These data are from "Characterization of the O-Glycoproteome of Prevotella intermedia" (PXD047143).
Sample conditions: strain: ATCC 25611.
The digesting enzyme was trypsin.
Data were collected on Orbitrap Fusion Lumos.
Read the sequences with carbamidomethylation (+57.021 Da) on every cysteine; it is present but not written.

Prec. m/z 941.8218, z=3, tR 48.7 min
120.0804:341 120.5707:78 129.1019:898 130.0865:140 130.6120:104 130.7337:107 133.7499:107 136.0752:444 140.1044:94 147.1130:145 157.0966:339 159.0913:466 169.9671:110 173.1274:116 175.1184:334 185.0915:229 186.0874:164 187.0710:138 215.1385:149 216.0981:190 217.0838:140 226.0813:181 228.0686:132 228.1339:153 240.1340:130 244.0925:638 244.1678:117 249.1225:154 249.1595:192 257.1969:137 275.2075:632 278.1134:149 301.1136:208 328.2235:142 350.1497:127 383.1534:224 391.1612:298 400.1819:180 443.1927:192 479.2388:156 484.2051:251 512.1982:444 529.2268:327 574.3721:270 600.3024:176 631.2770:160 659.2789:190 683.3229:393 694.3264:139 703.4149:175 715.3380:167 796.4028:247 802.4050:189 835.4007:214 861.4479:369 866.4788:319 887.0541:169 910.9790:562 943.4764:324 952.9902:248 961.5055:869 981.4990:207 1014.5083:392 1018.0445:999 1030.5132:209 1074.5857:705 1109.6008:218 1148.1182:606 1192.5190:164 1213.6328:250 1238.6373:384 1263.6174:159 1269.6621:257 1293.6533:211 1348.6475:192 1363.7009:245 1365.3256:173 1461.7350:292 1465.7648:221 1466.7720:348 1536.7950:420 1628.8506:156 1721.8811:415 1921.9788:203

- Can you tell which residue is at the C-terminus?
  Lysine, i.e. K.

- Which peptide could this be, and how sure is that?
  * VGENEFILTVNAANIEKDYEWIKK - firm

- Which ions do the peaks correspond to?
  147.1130 = y1 +K, 275.2075 = y2 +K, 574.3721 = y4 +WI, 703.4149 = y5 +E, 866.4788 = y6 +Y, 981.4990 = y7 +D, 1109.6008 = y8 +K, 1238.6373 = y9 +E, 1465.7648 = y11 +NI, 1536.7950 = y12 +A, 1721.8811 = y14 +NA, 861.4479 = y14^2, 910.9790 = y15^2 +V, 1921.9788 = y16 +T, 961.5055 = y16^2, 1018.0445 = y17^2 +L, 1074.5857 = y18^2 +I, 1148.1182 = y19^2 +F, 1269.6621 = y21^2 +NE, 157.0966 = b2 +VG, 400.1819 = b4 +EN, 529.2268 = b5 +E, 130.0865 = y1-NH3, 257.1969 = y2-H2O, 952.9902 = y16-NH3^2, 383.1534 = b4-NH3, 512.1982 = b5-NH3, 129.1019 = a2, 186.0874 = int. NA, 187.0710 = int. GE, 215.1385 = int. LT, 216.0981 = int. EN-CO, 226.0813 = int. EN-H2O, 228.1339 = int. NI, 244.0925 = int. EN, 301.1136 = int. GEN, 328.2235 = int. ILT, 391.1612 = int. NEF, 120.0804 = imm. F, 136.0752 = imm. Y, 159.0913 = imm. W, 1466.7720 = y11 iso1

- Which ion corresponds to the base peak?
  m/z 1018.0445 corresponds to y17^2, i.e. the last 17 residues (LTVNAANIEKDYEWIKK), charge 2+.